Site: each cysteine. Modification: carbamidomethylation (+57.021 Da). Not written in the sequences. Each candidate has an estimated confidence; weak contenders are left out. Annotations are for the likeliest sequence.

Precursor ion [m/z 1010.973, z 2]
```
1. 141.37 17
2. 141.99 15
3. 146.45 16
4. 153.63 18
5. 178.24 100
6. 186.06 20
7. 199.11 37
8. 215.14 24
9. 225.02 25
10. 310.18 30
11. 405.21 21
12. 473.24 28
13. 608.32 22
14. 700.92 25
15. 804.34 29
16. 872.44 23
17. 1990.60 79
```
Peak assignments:
m/z 310.18: y2
m/z 473.24: y3
m/z 804.34: y6
m/z 199.11: b2
Putative IDs: {"TPSFIQDVVTEDTDYYK": "probable"}
Bonds covered: 4 of 16 | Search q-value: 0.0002 | Source protein: Uncharacterized protein LOC113505809 (LOC113505809, A0A7E5WVX4) | Residues whose order the peaks leave open: T1-P2, S3-E11, D12-D14, Y16-K17

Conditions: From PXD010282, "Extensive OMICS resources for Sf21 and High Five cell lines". Species in the dataset: Spodoptera frugiperda and Trichoplusia ni. Recorded for this sample: strain: High Five; material: cells; extract: tryptic peptides, high pH reversed-phase prefractionated; method: MaxQuant Andromeda peak list, HCD FTMS. Enzyme used for proteolysis: trypsin. The peak lists were processed by MaxQuant, which moves fragments of known charge to their 1+ m/z.